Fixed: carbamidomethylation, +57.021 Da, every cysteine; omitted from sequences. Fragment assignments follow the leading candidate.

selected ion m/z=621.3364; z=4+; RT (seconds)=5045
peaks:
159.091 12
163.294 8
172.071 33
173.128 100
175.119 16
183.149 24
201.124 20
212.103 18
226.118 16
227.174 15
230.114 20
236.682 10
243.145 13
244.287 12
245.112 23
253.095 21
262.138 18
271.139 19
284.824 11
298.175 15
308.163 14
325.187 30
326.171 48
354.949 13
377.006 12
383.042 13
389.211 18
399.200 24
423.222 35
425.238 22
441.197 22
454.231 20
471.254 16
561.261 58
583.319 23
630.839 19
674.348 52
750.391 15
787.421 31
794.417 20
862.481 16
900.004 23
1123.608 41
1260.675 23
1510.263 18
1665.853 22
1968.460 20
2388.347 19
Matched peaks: y2 +DK at 262.138 | y3 +H at 399.200 | y5 +AL at 583.319 | y10 at 1123.608 | y11 +H at 1260.675 | y11^2+ at 630.839 | y14^2+ +DVI at 794.417 | b2 +SL at 201.124 | b5 +GNV at 471.254 | y2-NH3 at 245.112 | b5-NH3 at 454.231 | a2 at 173.128 | internal GNV at 271.139 | internal DPL at 326.171 | internal VDPL at 425.238 | internal DPLD at 441.197
ID: SLGNVVDPLDVIHGIELQALHDK, high
Mods: none | Calculated mass: 2481.3227 Da | Error: -2.5 ppm | Intensity explained: 41% | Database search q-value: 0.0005 | Source protein: valine--tRNA ligase (MMYC01_205327, A0A175VZV9) | Protein's organism: Madurella mycetomatis | Residues whose order the peaks leave open: S1-L2, G3-V5, V6-L9, D10-I12, G14-Q18, A19-L20, D22-K23

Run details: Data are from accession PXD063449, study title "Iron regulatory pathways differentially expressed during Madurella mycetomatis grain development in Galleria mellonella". The sample originates from Madurella mycetomatis. Recorded for this sample: strain: MM55; material: mycelia; treatment: iron limitation; time: 7 days; medium: iron-deplete yeast nitrogen base with glucose and glutamine, pH 6.5; extract: SDS lysate, FASP tryptic digest. The protease used was trypsin. Instrument = Q Exactive; fragmentation = HCD.